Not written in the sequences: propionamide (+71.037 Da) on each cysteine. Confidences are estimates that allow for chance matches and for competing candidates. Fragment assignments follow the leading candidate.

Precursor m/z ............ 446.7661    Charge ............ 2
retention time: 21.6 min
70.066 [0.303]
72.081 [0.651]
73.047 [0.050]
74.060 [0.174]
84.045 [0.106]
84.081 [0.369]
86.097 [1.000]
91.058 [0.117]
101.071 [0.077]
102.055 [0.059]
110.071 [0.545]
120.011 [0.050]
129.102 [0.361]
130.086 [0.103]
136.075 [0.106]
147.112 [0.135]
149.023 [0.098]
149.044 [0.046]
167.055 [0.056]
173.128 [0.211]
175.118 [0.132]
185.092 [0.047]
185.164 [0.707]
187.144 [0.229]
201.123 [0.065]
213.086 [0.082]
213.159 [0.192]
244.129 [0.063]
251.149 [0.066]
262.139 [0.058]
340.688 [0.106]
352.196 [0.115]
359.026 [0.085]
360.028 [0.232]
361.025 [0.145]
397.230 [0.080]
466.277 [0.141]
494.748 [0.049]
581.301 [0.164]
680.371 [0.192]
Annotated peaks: 175.118: y1 +R, 466.277: y3 +KY, 581.301: y4 +D, 680.371: y5 +V, 340.688: y5++, 397.230: y6++ +I, 213.159: b2 +VI, 185.164: a2, 244.129: internal DK, 72.081: immonium V, 84.081: immonium K-NH3, 86.097: immonium L/I, 136.075: immonium Y
Leading candidate: VIVDKYR
Chance of being right: 98%
Modifications: none
Elemental formula: C41H69N11O11
Theoretical neutral mass: 891.5178 Da
Intensity explained: 52%
Cleavages seen: 5 of 6
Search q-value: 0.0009
From protein: 2',3'-cyclic-nucleotide 3'-phosphodiesterase (CNP, P09543)
Location: 69-75
Protein's organism: Homo sapiens
Observed mass: 891.518 Da

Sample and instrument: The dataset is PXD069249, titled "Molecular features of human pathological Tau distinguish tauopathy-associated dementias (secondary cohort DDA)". Taxonomy: Homo sapiens. Conditions of this sample: material: brain tissue, Brodmann area 39; extract: sarkosyl-insoluble fraction; clinical group: corticobasal degeneration. Digest: trypsin. Which instrument and fragmentation? Q Exactive HF and HCD.